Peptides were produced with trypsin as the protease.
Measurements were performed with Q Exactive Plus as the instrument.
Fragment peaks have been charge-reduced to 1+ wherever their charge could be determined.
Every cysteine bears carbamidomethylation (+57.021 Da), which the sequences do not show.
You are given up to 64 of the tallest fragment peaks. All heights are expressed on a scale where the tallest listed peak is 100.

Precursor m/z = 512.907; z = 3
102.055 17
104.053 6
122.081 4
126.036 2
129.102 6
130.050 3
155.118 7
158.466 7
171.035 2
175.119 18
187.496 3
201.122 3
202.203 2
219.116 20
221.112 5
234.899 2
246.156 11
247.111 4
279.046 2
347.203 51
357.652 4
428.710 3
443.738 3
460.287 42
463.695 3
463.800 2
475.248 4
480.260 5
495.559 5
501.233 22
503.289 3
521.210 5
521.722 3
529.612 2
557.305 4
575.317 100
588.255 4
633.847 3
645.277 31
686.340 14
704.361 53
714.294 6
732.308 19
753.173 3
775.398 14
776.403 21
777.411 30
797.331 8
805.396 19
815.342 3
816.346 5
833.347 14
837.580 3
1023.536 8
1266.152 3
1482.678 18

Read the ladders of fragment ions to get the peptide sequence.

The precursor, m/z 512.907 with charge state 3+, has neutral mass 1535.699 Da.

The y-ion series, read from the C-terminus, with a start of 19.018 (water plus a proton):
y1 175.119: +156.101 = R
y2 246.156: +71.037 = A
y3 347.203: +101.047 = T
y4 460.287: +113.084 = L/I
y5 575.317: +115.030 = D
y6 704.361: +129.044 = E
y7 805.396: +101.035 = T
Subtract the last y ion from the whole peptide (MH+): 731.31 = a gap (residues unknown)

b series | from N-terminus | start H+ (1.007):
b? 588.255: +587.248 = a gap (residues unknown)
b? 645.277: +57.022 = G
b? 732.308: +87.031 = S
b? 833.347: +101.039 = T

These singly charged ions give only part of the sequence: [587.248 Da]GSTEDLTAR. Each L may be isoleucine.

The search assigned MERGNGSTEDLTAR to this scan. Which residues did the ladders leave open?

The gap of 587.248 is MERGN, calculated 587.249.
Whole peptide: calculated 1535.700 Da, measured 1535.699.

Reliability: secure, 99%
Fragment assignments:
ion	m/z
E immonium	102.055
M immonium	104.053
y1	175.119
y2	246.156
y3	347.203
b7-H2O^2	357.652
y4	460.287
y5-H2O	557.305
y5	575.317
b5	588.255
b6	645.277
y6-H2O	686.340
y6	704.361
b7-H2O	714.294
b7	732.308
y7	805.396
b8-H2O	815.342
b8	833.347